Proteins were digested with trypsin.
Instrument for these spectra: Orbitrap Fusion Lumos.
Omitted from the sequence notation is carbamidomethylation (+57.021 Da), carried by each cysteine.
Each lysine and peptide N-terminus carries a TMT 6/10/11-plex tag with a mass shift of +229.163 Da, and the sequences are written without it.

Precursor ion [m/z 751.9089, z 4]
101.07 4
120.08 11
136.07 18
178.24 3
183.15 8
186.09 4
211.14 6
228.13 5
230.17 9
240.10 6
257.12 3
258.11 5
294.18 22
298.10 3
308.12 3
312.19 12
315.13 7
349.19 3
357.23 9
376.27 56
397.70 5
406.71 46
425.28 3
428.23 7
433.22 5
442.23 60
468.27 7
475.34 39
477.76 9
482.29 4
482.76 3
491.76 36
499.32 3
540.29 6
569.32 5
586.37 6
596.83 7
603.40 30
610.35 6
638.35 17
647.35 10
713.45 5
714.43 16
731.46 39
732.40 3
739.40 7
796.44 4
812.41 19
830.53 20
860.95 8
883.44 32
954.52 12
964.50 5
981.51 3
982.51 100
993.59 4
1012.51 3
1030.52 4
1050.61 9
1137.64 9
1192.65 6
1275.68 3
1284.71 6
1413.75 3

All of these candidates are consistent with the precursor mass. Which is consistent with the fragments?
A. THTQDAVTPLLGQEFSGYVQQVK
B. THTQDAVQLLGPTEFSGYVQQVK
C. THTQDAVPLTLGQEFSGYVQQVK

C, that is, THTQDAVPLTLGQEFSGYVQQVK.

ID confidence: 99%
Fragment annotation:
101.07 Q immonium
120.08 F immonium
136.07 Y immonium
183.15 internal-PL-CO
186.09 internal-GQ
211.14 internal-PL
228.13 internal-VQ
230.17 whole tag
240.10 internal-QE-H2O
257.12 internal-QQ
258.11 internal-QE
294.18 internal-PLT-H2O
308.12 internal-SGY
312.19 internal-PLT
315.13 internal-QDA
349.19 b4++
376.27 y1
397.70 b5-H2O++
406.71 b5++
425.28 internal-PLTL
433.22 b6-H2O++
442.23 b6++
468.27 b2
475.34 y2
482.29 internal-PLTLG
482.76 b7-H2O++
491.76 b7++
540.29 b8++
569.32 b3
586.37 y3-NH3
596.83 b9++
603.40 y3
610.35 internal-PLTLGQ
638.35 b10-H2O++
647.35 b10++
713.45 y4-H2O
714.43 y4-NH3
731.46 y4
732.40 b12++
796.44 b13++
812.41 b5
830.53 y5
860.95 b14++
883.44 b6
954.52 y15-H2O++
964.50 b7-H2O
982.51 b7
993.59 y6
1050.61 y7
1137.64 y8
1192.65 b9
1275.68 b10-H2O
1284.71 y9
1413.75 y10